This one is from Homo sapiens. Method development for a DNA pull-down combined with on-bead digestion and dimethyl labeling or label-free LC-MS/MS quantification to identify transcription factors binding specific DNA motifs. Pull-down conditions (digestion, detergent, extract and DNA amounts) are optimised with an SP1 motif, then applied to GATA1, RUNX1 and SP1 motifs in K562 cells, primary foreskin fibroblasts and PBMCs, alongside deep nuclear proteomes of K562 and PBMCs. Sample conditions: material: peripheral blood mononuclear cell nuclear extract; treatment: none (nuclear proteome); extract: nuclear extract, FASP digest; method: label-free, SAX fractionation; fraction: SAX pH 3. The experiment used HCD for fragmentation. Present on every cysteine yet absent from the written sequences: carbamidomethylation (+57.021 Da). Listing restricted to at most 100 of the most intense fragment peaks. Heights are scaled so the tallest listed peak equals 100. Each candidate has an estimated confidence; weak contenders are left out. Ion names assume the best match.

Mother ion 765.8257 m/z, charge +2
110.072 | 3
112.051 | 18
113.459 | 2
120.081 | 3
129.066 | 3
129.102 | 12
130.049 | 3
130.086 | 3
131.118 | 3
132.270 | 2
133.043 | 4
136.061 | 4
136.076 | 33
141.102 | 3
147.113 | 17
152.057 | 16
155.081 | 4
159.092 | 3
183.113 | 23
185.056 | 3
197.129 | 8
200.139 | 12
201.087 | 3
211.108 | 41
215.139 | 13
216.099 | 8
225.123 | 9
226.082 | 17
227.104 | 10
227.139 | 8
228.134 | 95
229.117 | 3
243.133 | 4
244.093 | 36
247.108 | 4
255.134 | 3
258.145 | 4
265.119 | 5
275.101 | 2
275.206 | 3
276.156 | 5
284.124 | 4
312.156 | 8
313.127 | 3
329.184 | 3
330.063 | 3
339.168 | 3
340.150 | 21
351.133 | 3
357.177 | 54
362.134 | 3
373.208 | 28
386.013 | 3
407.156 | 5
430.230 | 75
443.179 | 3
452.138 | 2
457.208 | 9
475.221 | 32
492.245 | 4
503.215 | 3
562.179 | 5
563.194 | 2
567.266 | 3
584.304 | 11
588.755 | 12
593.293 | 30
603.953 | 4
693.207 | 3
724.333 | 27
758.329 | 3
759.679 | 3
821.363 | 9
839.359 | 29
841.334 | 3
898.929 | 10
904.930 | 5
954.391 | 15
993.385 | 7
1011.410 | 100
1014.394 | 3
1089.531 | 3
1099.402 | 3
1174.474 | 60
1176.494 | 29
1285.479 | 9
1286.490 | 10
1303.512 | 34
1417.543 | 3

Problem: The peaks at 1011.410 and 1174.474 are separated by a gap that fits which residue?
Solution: The two peaks differ by 163.064; this matches tyrosine (Y), residue mass 163.063.

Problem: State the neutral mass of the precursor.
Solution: First m/z − 1.00728, then × 2: 1529.637 Da.

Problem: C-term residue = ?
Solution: Lysine (K)

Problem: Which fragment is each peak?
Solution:
* 147.113 = y1
* 276.156 = y2
* 373.208 = y3
* 430.230 = y4
* 593.293 = y5
* 724.333 = y6
* 839.359 = y7
* 954.391 = y8
* 1011.410 = y9
* 1174.474 = y10
* 1303.512 = y11
* 228.134 = b2
* 357.177 = b3
* 129.102 = y1-H2O
* 130.086 = y1-NH3
* 258.145 = y2-H2O
* 1286.490 = y11-NH3
* 211.108 = b2-NH3
* 339.168 = b3-H2O
* 340.150 = b3-NH3
* 503.215 = b4-NH3
* 200.139 = a2
* 329.184 = a3
* 155.081 = GP internal
* 216.099 = NE-CO internal
* 226.082 = NE-H2O internal
* 227.104 = PE internal
* 244.093 = NE internal
* 284.124 = GPE internal
* 407.156 = NEY internal
* 136.076 = imm(Y)

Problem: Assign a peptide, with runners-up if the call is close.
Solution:
1) LNEYGDDMYGPEK	0.99

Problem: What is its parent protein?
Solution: THUMP domain-containing protein 1 (THUMPD1, Q9NXG2), residues 65 to 77.

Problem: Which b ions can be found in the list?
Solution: b2 and b3.

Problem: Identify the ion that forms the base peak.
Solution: That's y9 at m/z 1011.410, in other words the last 9 residues (GDDMYGPEK), charge 1+.

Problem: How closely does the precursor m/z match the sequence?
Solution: The error is +1.6 ppm, given a calculated m/z of 765.8245.